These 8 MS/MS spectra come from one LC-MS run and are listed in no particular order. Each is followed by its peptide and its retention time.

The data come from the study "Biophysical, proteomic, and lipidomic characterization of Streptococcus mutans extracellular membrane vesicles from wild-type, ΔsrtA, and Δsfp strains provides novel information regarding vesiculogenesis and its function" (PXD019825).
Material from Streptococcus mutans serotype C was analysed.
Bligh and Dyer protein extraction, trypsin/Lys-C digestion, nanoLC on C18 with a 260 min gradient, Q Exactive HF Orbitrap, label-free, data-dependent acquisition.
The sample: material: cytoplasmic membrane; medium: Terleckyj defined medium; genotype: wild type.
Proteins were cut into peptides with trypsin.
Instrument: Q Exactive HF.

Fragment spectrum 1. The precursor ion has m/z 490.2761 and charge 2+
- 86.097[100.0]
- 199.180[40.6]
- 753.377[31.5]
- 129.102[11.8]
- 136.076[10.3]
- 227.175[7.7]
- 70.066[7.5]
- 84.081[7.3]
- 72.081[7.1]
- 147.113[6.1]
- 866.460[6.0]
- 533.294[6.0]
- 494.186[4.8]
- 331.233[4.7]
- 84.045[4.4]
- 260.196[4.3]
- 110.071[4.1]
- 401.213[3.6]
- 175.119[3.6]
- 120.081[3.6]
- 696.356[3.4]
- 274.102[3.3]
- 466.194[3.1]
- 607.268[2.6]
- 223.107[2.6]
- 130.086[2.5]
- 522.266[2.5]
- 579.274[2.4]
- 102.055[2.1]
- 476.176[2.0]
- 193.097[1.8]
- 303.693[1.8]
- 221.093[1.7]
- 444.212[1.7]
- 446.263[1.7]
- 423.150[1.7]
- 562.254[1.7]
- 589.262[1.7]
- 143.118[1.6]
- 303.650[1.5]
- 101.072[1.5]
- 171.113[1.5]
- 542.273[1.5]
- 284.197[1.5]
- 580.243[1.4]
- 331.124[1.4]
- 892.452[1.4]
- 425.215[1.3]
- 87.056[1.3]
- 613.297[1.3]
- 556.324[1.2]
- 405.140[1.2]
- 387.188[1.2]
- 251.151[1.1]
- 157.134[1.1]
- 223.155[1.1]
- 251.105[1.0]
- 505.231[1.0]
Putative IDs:
  LLGYSDALK | 0.99
What each peak is:
- 86.097[100.0] <Imm-L/I>
- 199.180[40.6] <a2+>
- 753.377[31.5] <y7+>
- 129.102[11.8] <y1-H2O+>
- 136.076[10.3] <Imm-Y>
- 227.175[7.7] <b2+>
- 70.066[7.5] <?>
- 84.081[7.3] <Imm-K-NH3>
- 72.081[7.1] <?>
- 147.113[6.1] <y1+>
- 866.460[6.0] <y8+>
- 533.294[6.0] <y5+>
- 494.186[4.8] <?>
- 331.233[4.7] <y3+>
- 84.045[4.4] <?>
- 260.196[4.3] <y2+>
- 110.071[4.1] <?>
- 401.213[3.6] <?>
- 175.119[3.6] <?>
- 120.081[3.6] <?>
- 696.356[3.4] <y6+>
- 274.102[3.3] <int(SDA)>
- 466.194[3.1] <?>
- 607.268[2.6] <?>
- 223.107[2.6] <?>
- 130.086[2.5] <y1-NH3+>
- 522.266[2.5] <?>
- 579.274[2.4] <?>
- 102.055[2.1] <?>
- 476.176[2.0] <?>
- 193.097[1.8] <int(GY-CO)>
- 303.693[1.8] <?>
- 221.093[1.7] <int(GY)>
- 444.212[1.7] <?>
- 446.263[1.7] <y4+>
- 423.150[1.7] <int(GYSD)>
- 562.254[1.7] <?>
- 589.262[1.7] <?>
- 143.118[1.6] <int(LG-CO)>
- 303.650[1.5] <?>
- 101.072[1.5] <?>
- 171.113[1.5] <int(LG)>
- 542.273[1.5] <?>
- 284.197[1.5] <b3+>
- 580.243[1.4] <?>
- 331.124[1.4] <?>
- 892.452[1.4] <?>
- 425.215[1.3] <?>
- 87.056[1.3] <?>
- 613.297[1.3] <?>
- 556.324[1.2] <?>
- 405.140[1.2] <?>
- 387.188[1.2] <int(SDAL)>
- 251.151[1.1] <?>
- 157.134[1.1] <?>
- 223.155[1.1] <?>
- 251.105[1.0] <?>
- 505.231[1.0] <?>
Elution time: 52.5 minutes

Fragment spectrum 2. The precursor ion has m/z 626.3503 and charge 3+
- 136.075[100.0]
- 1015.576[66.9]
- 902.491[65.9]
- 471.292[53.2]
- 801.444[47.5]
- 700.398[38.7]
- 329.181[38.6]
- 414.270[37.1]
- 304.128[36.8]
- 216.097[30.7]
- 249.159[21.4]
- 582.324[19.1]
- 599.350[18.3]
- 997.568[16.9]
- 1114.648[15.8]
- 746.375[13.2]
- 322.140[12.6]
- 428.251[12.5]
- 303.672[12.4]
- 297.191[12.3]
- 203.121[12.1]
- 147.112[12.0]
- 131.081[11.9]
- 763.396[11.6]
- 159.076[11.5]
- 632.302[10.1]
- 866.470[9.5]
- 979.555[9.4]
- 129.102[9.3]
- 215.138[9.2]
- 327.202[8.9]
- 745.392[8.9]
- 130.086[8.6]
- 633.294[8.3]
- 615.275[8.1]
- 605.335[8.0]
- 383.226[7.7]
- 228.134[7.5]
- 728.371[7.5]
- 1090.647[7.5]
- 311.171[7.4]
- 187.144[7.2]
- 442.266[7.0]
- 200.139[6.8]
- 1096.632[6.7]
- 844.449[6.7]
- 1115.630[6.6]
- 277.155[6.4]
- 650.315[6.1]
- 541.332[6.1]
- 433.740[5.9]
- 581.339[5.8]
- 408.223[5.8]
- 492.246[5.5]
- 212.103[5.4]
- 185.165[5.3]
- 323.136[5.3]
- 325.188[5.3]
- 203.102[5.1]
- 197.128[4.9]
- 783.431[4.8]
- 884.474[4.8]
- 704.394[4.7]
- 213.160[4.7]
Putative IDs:
  GTYITNLVLTTTQGPGIK | 0.99
What each peak is:
- 136.075[100.0] <Imm-Y>
- 1015.576[66.9] <y10+>
- 902.491[65.9] <y9+>
- 471.292[53.2] <y5+>
- 801.444[47.5] <y8+>
- 700.398[38.7] <y7+>
- 329.181[38.6] <int(ITN)>
- 414.270[37.1] <y4+>
- 304.128[36.8] <b3-H2O+>
- 216.097[30.7] <int(TN)>
- 249.159[21.4] <int(YI-CO)>
- 582.324[19.1] <y6-NH3+>
- 599.350[18.3] <y6+>
- 997.568[16.9] <y10-H2O+>
- 1114.648[15.8] <y11+>
- 746.375[13.2] <b7-NH3+>
- 322.140[12.6] <b3+>
- 428.251[12.5] <int(TNLV)>
- 303.672[12.4] <?>
- 297.191[12.3] <?>
- 203.121[12.1] <?>
- 147.112[12.0] <y1+>
- 131.081[11.9] <a2+>
- 763.396[11.6] <b7+>
- 159.076[11.5] <b2+>
- 632.302[10.1] <b6-H2O+>
- 866.470[9.5] <?>
- 979.555[9.4] <?>
- 129.102[9.3] <y1-H2O+>
- 215.138[9.2] <int(IT)>
- 327.202[8.9] <int(NLV)>
- 745.392[8.9] <b7-H2O+>
- 130.086[8.6] <y1-NH3+>
- 633.294[8.3] <?>
- 615.275[8.1] <?>
- 605.335[8.0] <?>
- 383.226[7.7] <?>
- 228.134[7.5] <int(NL)>
- 728.371[7.5] <?>
- 1090.647[7.5] <?>
- 311.171[7.4] <int(ITN-H2O)>
- 187.144[7.2] <int(IT-CO)>
- 442.266[7.0] <int(ITNL)>
- 200.139[6.8] <int(NL-CO)>
- 1096.632[6.7] <y11-H2O+>
- 844.449[6.7] <b8-H2O+>
- 1115.630[6.6] <?>
- 277.155[6.4] <int(YI)>
- 650.315[6.1] <b6+>
- 541.332[6.1] <?>
- 433.740[5.9] <?>
- 581.339[5.8] <?>
- 408.223[5.8] <?>
- 492.246[5.5] <int(YITN)>
- 212.103[5.4] <int(GPG)>
- 185.165[5.3] <int(LV-CO)>
- 323.136[5.3] <?>
- 325.188[5.3] <int(GPGI)>
- 203.102[5.1] <int(TT)>
- 197.128[4.9] <int(IT-H2O)>
- 783.431[4.8] <y8-H2O+>
- 884.474[4.8] <y9-H2O+>
- 704.394[4.7] <?>
- 213.160[4.7] <int(LV)>
Elution time: 92.2 minutes

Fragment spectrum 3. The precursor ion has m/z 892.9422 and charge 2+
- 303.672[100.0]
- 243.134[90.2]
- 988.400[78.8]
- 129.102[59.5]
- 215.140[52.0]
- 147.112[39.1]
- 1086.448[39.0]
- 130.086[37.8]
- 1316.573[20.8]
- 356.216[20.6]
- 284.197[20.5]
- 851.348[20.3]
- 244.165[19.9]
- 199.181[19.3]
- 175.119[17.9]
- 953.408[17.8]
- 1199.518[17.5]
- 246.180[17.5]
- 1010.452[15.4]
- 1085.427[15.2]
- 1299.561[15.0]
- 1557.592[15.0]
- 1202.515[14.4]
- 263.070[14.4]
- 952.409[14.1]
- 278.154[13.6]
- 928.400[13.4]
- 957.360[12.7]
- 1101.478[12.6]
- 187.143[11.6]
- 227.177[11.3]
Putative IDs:
  ELLLNTIHDMDDEVK | 0.99
What each peak is:
- 303.672[100.0] <?>
- 243.134[90.2] <b2+>
- 988.400[78.8] <y8+>
- 129.102[59.5] <y1-H2O+>
- 215.140[52.0] <a2+>
- 147.112[39.1] <y1+>
- 1086.448[39.0] <?>
- 130.086[37.8] <y1-NH3+>
- 1316.573[20.8] <y11+>
- 356.216[20.6] <b3+>
- 284.197[20.5] <?>
- 851.348[20.3] <y7+>
- 244.165[19.9] <?>
- 199.181[19.3] <int(LL-CO)>
- 175.119[17.9] <?>
- 953.408[17.8] <?>
- 1199.518[17.5] <?>
- 246.180[17.5] <y2+>
- 1010.452[15.4] <?>
- 1085.427[15.2] <?>
- 1299.561[15.0] <?>
- 1557.592[15.0] <?>
- 1202.515[14.4] <?>
- 263.070[14.4] <?>
- 952.409[14.1] <?>
- 278.154[13.6] <?>
- 928.400[13.4] <?>
- 957.360[12.7] <?>
- 1101.478[12.6] <y9+>
- 187.143[11.6] <?>
- 227.177[11.3] <int(LL)>
Elution time: 80.6 minutes

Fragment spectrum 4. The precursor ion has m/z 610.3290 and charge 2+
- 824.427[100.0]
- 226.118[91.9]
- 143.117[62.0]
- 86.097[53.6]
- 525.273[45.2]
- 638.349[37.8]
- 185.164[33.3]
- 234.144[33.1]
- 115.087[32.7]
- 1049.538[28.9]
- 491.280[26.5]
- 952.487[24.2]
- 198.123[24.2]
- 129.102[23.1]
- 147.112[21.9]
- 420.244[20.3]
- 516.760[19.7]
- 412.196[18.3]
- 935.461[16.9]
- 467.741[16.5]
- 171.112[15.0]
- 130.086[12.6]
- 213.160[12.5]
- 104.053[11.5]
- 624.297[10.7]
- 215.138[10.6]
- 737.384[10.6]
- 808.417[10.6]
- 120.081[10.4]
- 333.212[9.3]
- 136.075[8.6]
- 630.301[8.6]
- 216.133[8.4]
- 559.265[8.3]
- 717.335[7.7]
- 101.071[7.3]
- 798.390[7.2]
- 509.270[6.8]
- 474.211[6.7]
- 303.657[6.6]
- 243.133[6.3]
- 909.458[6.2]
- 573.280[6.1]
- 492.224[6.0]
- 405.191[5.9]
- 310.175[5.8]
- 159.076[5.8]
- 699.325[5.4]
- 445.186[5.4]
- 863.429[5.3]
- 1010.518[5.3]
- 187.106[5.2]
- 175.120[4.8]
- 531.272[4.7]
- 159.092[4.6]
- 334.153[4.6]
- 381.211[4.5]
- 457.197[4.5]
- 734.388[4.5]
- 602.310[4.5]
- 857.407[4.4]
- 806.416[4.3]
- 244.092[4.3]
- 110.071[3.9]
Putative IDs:
  AVPQWFASVSK | 0.99
What each peak is:
- 824.427[100.0] <y7+>
- 226.118[91.9] <int(PQ)>
- 143.117[62.0] <a2+>
- 86.097[53.6] <?>
- 525.273[45.2] <y9++>
- 638.349[37.8] <y6+>
- 185.164[33.3] <?>
- 234.144[33.1] <y2+>
- 115.087[32.7] <?>
- 1049.538[28.9] <y9+>
- 491.280[26.5] <y5+>
- 952.487[24.2] <y8+>
- 198.123[24.2] <int(PQ-CO)>
- 129.102[23.1] <y1-H2O+>
- 147.112[21.9] <y1+>
- 420.244[20.3] <y4+>
- 516.760[19.7] <y9-NH3++>
- 412.196[18.3] <int(PQW)>
- 935.461[16.9] <y8-NH3+>
- 467.741[16.5] <y8-H2O++>
- 171.112[15.0] <b2+>
- 130.086[12.6] <y1-NH3+>
- 213.160[12.5] <?>
- 104.053[11.5] <?>
- 624.297[10.7] <?>
- 215.138[10.6] <?>
- 737.384[10.6] <?>
- 808.417[10.6] <?>
- 120.081[10.4] <Imm-F>
- 333.212[9.3] <y3+>
- 136.075[8.6] <?>
- 630.301[8.6] <int(PQWFA)>
- 216.133[8.4] <y2-H2O+>
- 559.265[8.3] <int(PQWF)>
- 717.335[7.7] <int(PQWFAS)>
- 101.071[7.3] <Imm-Q>
- 798.390[7.2] <?>
- 509.270[6.8] <?>
- 474.211[6.7] <?>
- 303.657[6.6] <?>
- 243.133[6.3] <?>
- 909.458[6.2] <?>
- 573.280[6.1] <?>
- 492.224[6.0] <int(WFAS)>
- 405.191[5.9] <int(WFA)>
- 310.175[5.8] <?>
- 159.076[5.8] <int(AS)>
- 699.325[5.4] <?>
- 445.186[5.4] <?>
- 863.429[5.3] <?>
- 1010.518[5.3] <?>
- 187.106[5.2] <int(SV)>
- 175.120[4.8] <?>
- 531.272[4.7] <?>
- 159.092[4.6] <Imm-W>
- 334.153[4.6] <int(WF)>
- 381.211[4.5] <?>
- 457.197[4.5] <?>
- 734.388[4.5] <?>
- 602.310[4.5] <?>
- 857.407[4.4] <?>
- 806.416[4.3] <y7-H2O+>
- 244.092[4.3] <?>
- 110.071[3.9] <?>
Apparently also in the isolation window: LVSASTGAMTTALDQAYK/3 at m/z 609.98, with b2+ (213.160) | y2+ (310.175) | y3+ (381.211) | y4+ (509.270) | y5+ (624.297) | y6+ (737.384) | y7+ (808.417) | y8+ (909.458) | y9+ (1010.518)
Elution time: 70.8 minutes

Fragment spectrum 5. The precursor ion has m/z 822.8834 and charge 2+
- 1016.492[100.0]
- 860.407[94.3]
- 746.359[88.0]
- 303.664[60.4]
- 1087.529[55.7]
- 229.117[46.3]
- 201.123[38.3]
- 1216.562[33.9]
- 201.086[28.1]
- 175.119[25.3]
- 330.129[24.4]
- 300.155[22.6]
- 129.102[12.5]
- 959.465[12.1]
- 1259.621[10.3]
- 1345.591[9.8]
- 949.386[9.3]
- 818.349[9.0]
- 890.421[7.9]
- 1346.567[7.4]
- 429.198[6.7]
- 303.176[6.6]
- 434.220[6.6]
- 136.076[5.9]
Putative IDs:
  DLAEEAGVNPNTMQR | 0.99
What each peak is:
- 1016.492[100.0] <y9+>
- 860.407[94.3] <y7+>
- 746.359[88.0] <y6+>
- 303.664[60.4] <?>
- 1087.529[55.7] <y10+>
- 229.117[46.3] <b2+>
- 201.123[38.3] <a2+>
- 1216.562[33.9] <y11+>
- 201.086[28.1] <int(AE)>
- 175.119[25.3] <y1+>
- 330.129[24.4] <int(AEE)>
- 300.155[22.6] <b3+>
- 129.102[12.5] <?>
- 959.465[12.1] <y8+>
- 1259.621[10.3] <?>
- 1345.591[9.8] <y12+>
- 949.386[9.3] <?>
- 818.349[9.0] <?>
- 890.421[7.9] <?>
- 1346.567[7.4] <?>
- 429.198[6.7] <b4+>
- 303.176[6.6] <y2+>
- 434.220[6.6] <y3+>
- 136.076[5.9] <?>
Elution time: 54.9 minutes

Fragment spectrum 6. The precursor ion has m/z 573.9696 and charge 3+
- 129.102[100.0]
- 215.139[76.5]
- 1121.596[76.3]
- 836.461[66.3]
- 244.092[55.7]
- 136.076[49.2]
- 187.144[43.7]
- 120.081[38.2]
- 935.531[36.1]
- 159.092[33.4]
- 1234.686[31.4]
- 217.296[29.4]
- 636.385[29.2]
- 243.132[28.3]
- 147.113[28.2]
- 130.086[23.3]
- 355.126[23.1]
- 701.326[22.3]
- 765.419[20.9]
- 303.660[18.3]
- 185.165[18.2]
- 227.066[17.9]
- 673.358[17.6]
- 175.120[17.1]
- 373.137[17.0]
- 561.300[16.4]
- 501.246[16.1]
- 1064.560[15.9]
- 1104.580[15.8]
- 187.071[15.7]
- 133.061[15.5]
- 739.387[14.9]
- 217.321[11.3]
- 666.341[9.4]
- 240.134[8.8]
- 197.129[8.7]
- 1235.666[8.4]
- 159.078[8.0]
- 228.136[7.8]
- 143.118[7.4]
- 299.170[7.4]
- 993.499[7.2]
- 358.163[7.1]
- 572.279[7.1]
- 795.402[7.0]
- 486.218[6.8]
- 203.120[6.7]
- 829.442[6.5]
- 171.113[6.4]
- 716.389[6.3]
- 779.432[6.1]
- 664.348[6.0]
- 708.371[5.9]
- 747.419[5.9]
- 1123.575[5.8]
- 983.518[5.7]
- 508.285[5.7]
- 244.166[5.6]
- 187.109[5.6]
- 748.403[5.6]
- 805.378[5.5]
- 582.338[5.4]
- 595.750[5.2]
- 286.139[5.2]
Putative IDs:
  IEDQLGEVAEYRGLK | 0.99
What each peak is:
- 129.102[100.0] <y1-H2O+>
- 215.139[76.5] <a2+>
- 1121.596[76.3] <y10+>
- 836.461[66.3] <y7+>
- 244.092[55.7] <int(DQ)>
- 136.076[49.2] <Imm-Y>
- 187.144[43.7] <?>
- 120.081[38.2] <?>
- 935.531[36.1] <y8+>
- 159.092[33.4] <?>
- 1234.686[31.4] <y11+>
- 217.296[29.4] <?>
- 636.385[29.2] <y5+>
- 243.132[28.3] <b2+>
- 147.113[28.2] <y1+>
- 130.086[23.3] <y1-NH3+>
- 355.126[23.1] <int(EDQ-H2O)>
- 701.326[22.3] <?>
- 765.419[20.9] <y6+>
- 303.660[18.3] <?>
- 185.165[18.2] <?>
- 227.066[17.9] <?>
- 673.358[17.6] <y12-NH3++>
- 175.120[17.1] <?>
- 373.137[17.0] <int(EDQ)>
- 561.300[16.4] <y10++>
- 501.246[16.1] <?>
- 1064.560[15.9] <y9+>
- 1104.580[15.8] <y10-NH3+>
- 187.071[15.7] <int(GE)>
- 133.061[15.5] <?>
- 739.387[14.9] <y13++>
- 217.321[11.3] <?>
- 666.341[9.4] <?>
- 240.134[8.8] <?>
- 197.129[8.7] <?>
- 1235.666[8.4] <?>
- 159.078[8.0] <int(GE-CO)>
- 228.136[7.8] <?>
- 143.118[7.4] <int(LG-CO)>
- 299.170[7.4] <int(QLG)>
- 993.499[7.2] <?>
- 358.163[7.1] <b3+>
- 572.279[7.1] <?>
- 795.402[7.0] <y14-NH3++>
- 486.218[6.8] <b4+>
- 203.120[6.7] <?>
- 829.442[6.5] <?>
- 171.113[6.4] <int(LG)>
- 716.389[6.3] <?>
- 779.432[6.1] <?>
- 664.348[6.0] <?>
- 708.371[5.9] <?>
- 747.419[5.9] <y6-H2O+>
- 1123.575[5.8] <?>
- 983.518[5.7] <?>
- 508.285[5.7] <?>
- 244.166[5.6] <?>
- 187.109[5.6] <?>
- 748.403[5.6] <y6-NH3+>
- 805.378[5.5] <?>
- 582.338[5.4] <?>
- 595.750[5.2] <?>
- 286.139[5.2] <int(GEV)>
Elution time: 59.0 minutes

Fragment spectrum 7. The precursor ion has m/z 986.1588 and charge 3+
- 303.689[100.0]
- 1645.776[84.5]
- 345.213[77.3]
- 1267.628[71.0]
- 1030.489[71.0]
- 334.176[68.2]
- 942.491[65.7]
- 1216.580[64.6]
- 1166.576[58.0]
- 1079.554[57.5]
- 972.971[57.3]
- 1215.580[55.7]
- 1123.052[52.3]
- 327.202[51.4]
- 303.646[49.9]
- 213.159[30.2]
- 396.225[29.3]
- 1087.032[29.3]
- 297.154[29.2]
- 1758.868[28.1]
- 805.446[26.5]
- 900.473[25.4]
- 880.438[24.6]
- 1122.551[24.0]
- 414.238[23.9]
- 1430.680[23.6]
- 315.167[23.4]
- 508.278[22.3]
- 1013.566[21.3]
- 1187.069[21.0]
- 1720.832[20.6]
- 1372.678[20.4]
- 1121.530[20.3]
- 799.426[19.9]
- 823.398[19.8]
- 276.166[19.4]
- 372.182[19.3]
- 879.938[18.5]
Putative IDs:
  IVNSLGEAIDWINTYTSHHSESIITR | 0.90
What each peak is:
- 303.689[100.0] <?>
- 1645.776[84.5] <y14+>
- 345.213[77.3] <?>
- 1267.628[71.0] <y11+>
- 1030.489[71.0] <y17++>
- 334.176[68.2] <?>
- 942.491[65.7] <y8+>
- 1216.580[64.6] <?>
- 1166.576[58.0] <y10+>
- 1079.554[57.5] <y9+>
- 972.971[57.3] <y16++>
- 1215.580[55.7] <y21++>
- 1123.052[52.3] <y19++ iso1>
- 327.202[51.4] <b3+>
- 303.646[49.9] <?>
- 213.159[30.2] <b2+>
- 396.225[29.3] <b4-H2O+>
- 1087.032[29.3] <y18++>
- 297.154[29.2] <int(NSL-H2O)>
- 1758.868[28.1] <y15+>
- 805.446[26.5] <y7+>
- 900.473[25.4] <?>
- 880.438[24.6] <y15++ iso1>
- 1122.551[24.0] <y19++>
- 414.238[23.9] <b4+>
- 1430.680[23.6] <y12+>
- 315.167[23.4] <int(NSL)>
- 508.278[22.3] <?>
- 1013.566[21.3] <?>
- 1187.069[21.0] <y20++>
- 1720.832[20.6] <?>
- 1372.678[20.4] <y24++>
- 1121.530[20.3] <?>
- 799.426[19.9] <?>
- 823.398[19.8] <y14++>
- 276.166[19.4] <y2+>
- 372.182[19.3] <?>
- 879.938[18.5] <y15++>
Elution time: 114.1 minutes

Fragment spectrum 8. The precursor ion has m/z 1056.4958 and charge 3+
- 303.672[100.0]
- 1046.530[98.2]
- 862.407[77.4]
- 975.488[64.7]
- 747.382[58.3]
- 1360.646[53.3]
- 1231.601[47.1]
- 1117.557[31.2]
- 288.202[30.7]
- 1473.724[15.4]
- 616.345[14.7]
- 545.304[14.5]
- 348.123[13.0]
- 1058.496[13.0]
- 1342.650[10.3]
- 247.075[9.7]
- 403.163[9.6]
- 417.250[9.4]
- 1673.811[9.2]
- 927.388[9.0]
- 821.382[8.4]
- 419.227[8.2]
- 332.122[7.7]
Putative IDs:
  MDTYSLYAIYAAMEAIENAALDMAQEIR | 0.99
What each peak is:
- 303.672[100.0] <?>
- 1046.530[98.2] <y9+>
- 862.407[77.4] <y7+>
- 975.488[64.7] <y8+>
- 747.382[58.3] <y6+>
- 1360.646[53.3] <y12+>
- 1231.601[47.1] <y11+>
- 1117.557[31.2] <y10+>
- 288.202[30.7] <y2+>
- 1473.724[15.4] <y13+>
- 616.345[14.7] <y5+>
- 545.304[14.5] <y4+>
- 348.123[13.0] <b3+>
- 1058.496[13.0] <b9+>
- 1342.650[10.3] <y12-H2O+>
- 247.075[9.7] <b2+>
- 403.163[9.6] <int(AAME)>
- 417.250[9.4] <y3+>
- 1673.811[9.2] <y15+>
- 927.388[9.0] <b8-H2O+>
- 821.382[8.4] <?>
- 419.227[8.2] <int(AIYA)>
- 332.122[7.7] <?>
Elution time: 209.4 minutes